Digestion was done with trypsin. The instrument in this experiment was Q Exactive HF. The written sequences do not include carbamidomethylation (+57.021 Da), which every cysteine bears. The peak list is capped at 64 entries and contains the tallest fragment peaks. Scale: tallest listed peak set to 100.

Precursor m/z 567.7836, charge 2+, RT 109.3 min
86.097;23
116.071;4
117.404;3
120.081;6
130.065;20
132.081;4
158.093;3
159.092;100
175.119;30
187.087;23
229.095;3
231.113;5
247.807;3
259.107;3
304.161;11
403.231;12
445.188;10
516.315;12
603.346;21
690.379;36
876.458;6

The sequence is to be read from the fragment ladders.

A neutral mass of 1133.553 Da follows from the precursor at m/z 567.7836 with charge 2+.

Beginning at water plus a proton (19.018), read the y ions from the C-terminus:
y1 175.119: +156.101 = R
y2 304.161: +129.042 = E
y3 403.231: +99.070 = V
y4 516.315: +113.084 = L/I
y5 603.346: +87.031 = S
y6 690.379: +87.033 = S
y7 876.458: +186.079 = W
Going from the last y ion to the whole peptide (MH+): 258.10 = possibly E + E

b series, N-terminal residue first, counted from a proton (1.007):
b2 259.107: +258.100 = possibly E + E
b3 445.188: +186.081 = W

Reading, N- to C-terminus: (258.100 Da)WSSLVER (unresolved stretches are given as masses). Mass does not tell L from I, so L stands for either.

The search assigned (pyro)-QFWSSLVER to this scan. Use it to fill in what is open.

(pyro)-QF accounts for the 258.100 gap (calc. 258.100).
Calculated mass 1133.551 Da; observed 1133.553 Da.

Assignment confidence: 99%
What each peak is: 86.097 -> imm. L/I, 120.081 -> imm. F, 158.093 -> y1-NH3+, 159.092 -> imm. W, 175.119 -> y1+, 231.113 -> a2+, 259.107 -> b2+, 304.161 -> y2+, 403.231 -> y3+, 445.188 -> b3+, 516.315 -> y4+, 603.346 -> y5+, 690.379 -> y6+, 876.458 -> y7+